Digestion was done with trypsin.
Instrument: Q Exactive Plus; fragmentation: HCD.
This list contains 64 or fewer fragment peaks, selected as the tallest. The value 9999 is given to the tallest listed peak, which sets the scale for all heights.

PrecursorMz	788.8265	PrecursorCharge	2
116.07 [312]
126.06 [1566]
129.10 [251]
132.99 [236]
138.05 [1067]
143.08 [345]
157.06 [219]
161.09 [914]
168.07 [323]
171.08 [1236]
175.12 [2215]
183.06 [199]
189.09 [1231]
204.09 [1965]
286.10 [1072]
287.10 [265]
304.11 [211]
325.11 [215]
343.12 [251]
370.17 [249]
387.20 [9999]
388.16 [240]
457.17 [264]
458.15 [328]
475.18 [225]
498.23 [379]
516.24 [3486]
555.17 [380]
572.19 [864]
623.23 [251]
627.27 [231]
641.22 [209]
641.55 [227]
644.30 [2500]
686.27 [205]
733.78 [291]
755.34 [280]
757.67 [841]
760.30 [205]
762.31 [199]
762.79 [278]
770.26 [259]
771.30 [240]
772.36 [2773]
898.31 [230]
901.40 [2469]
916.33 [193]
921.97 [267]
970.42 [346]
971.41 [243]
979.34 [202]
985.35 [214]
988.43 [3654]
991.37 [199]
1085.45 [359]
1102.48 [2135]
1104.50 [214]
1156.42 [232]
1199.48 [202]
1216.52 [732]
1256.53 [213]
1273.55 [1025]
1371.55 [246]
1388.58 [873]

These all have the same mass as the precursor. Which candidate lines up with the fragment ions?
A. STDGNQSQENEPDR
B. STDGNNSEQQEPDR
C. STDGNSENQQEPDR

The peptide is STDGNNSEQQEPDR (B). The counts of b and y ions that match are 10 for A, 14 for B and 12 for C.

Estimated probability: 0.99
Assignments: {"y1+ +R": 175.12, "y3+ +PD": 387.20, "y4+ +E": 516.24, "y5+ +Q": 644.30, "y6+ +Q": 772.36, "y7+ +E": 901.40, "y8+ +S": 988.43, "y9+ +N": 1102.48, "y10+ +N": 1216.52, "y11+ +G": 1273.55, "y12+ +D": 1388.58, "b2+ +ST": 189.09, "b3+ +D": 304.11, "b5+ +GN": 475.18, "y3-NH3+": 370.17, "y4-H2O+": 498.23, "y5-NH3+": 627.27, "y6-NH3+": 755.34, "y8-H2O+": 970.42, "y8-NH3+": 971.41, "y9-NH3+": 1085.45, "y12-NH3+": 1371.55, "y12-NH3++": 686.27, "b2-H2O+": 171.08, "b3-H2O+": 286.10, "b4-H2O+": 343.12, "b5-H2O+": 457.17, "b5-NH3+": 458.15, "b6-NH3+": 572.19, "b9-NH3+": 916.33, "a2+": 161.09, "int. DGN": 287.10}